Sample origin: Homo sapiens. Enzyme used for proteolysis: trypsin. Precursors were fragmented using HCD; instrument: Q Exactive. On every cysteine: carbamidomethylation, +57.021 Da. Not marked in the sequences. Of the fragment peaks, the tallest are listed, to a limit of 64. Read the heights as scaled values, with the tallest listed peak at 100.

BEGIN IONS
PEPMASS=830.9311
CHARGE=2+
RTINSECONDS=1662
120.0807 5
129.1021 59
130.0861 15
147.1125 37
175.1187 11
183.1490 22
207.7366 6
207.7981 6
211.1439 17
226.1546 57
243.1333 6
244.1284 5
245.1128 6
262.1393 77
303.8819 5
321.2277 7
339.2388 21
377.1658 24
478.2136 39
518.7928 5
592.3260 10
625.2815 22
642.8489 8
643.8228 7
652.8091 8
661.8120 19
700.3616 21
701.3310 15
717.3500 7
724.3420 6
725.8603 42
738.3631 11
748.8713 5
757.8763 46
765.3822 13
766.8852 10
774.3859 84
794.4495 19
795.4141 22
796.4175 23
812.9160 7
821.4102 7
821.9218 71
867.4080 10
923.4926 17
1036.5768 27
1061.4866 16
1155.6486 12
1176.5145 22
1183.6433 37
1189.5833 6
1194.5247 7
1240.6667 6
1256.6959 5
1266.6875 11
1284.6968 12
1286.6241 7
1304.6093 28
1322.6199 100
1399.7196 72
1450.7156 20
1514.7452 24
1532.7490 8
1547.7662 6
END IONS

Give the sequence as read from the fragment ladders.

The precursor at m/z 830.9311 with charge 2+ has a neutral mass of 1659.848 Da.

Take water plus a proton (19.018) as the start and read the y series from the C-terminus:
y1 147.1125: +128.0947 = K
y2 262.1393: +115.0268 = D
y3 377.1658: +115.0265 = D
y4 478.2136: +101.0478 = T
y5 625.2815: +147.0679 = F
y6 738.3631: +113.0816 = L/I
y7 867.4080: +129.0449 = E
y(n) 1322.6199: +455.2119 = an open gap
y(n) 1450.7156: +128.0957 = K
y(n) 1547.7662: +97.0506 = P
Last y -> MH+ (whole peptide): 113.09 = L/I

From the N-terminus, the b series, with one proton (1.007) as its origin:
b2 211.1439: +210.1366 = perhaps L/I + P (order unknown)
b3 339.2388: +128.0949 = K
b(n) 794.4495: +455.2107 = an open gap
b(n) 923.4926: +129.0431 = E
b(n) 1036.5768: +113.0842 = L/I
b(n) 1183.6433: +147.0665 = F
b(n) 1284.6968: +101.0535 = T
b(n) 1399.7196: +115.0228 = D
b(n) 1514.7452: +115.0256 = D
Remaining mass between the last b ion and MH+ - H2O: 128.10 = K

From these steps alone: LPK<gap 455.2107>ELFTDDK. Leu and Ile weigh the same, so both are written L.

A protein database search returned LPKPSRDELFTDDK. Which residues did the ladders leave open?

The gap of 455.2107 is PSRD, calculated 455.213.
Whole peptide: calculated 1659.847 Da, measured 1659.848.

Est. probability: 99%
Annotated peaks:
- F immonium, 120.0807
- y1-H2O, 129.1021
- y1-NH3, 130.0861
- y1, 147.1125
- a2, 183.1490
- b2, 211.1439
- int PK, 226.1546
- int EL, 243.1333
- y2-H2O, 244.1284
- y2-NH3, 245.1128
- y2, 262.1393
- b3-H2O, 321.2277
- b3, 339.2388
- y3, 377.1658
- y4, 478.2136
- b9 2+, 518.7928
- b10 2+, 592.3260
- y5, 625.2815
- b11 2+, 642.8489
- y11-H2O 2+, 652.8091
- y11 2+, 661.8120
- b12 2+, 700.3616
- y12-NH3 2+, 717.3500
- y12 2+, 725.8603
- y6, 738.3631
- b13-H2O 2+, 748.8713
- b13 2+, 757.8763
- y13-H2O 2+, 765.3822
- y13 2+, 774.3859
- b7, 794.4495
- precursor-H2O 2+, 821.9218
- y7, 867.4080
- b8, 923.4926
- b9, 1036.5768
- a10, 1155.6486
- b10, 1183.6433
- a11, 1256.6959
- b11-H2O, 1266.6875
- b11, 1284.6968
- y11-H2O, 1304.6093
- y11, 1322.6199
- b12, 1399.7196
- y12, 1450.7156
- b13, 1514.7452
- y13, 1547.7662